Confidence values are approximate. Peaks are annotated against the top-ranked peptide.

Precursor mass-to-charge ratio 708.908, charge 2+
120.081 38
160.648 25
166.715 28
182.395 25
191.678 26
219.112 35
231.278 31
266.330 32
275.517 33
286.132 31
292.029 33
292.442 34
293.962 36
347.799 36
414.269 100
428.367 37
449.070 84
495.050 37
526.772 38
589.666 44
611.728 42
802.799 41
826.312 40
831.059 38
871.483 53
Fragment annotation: {"y4": 414.269, "y8": 871.483, "b2 +FA": 219.112, "immonium F": 120.081}
Putative peptide: FAITLNELTPGLK
Probability: 90%
Lower-ranked matches: none
Monoisotopic mass: 1415.8024 Da
Backbone bonds with an ion: 3 of 12
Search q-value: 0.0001
Stretches of unproven order: F1-A2, I3-L5, N6-T9, P10-K13

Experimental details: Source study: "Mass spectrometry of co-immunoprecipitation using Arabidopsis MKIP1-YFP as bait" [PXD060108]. Source species: Arabidopsis thaliana. Sample conditions: strain: Col-0; extract: anti-YFP co-immunoprecipitate. Digestion of the proteins employed trypsin. MS instrument: Q Exactive. Fragment m/z values are singly charged equivalents where a charge could be assigned, and as recorded otherwise.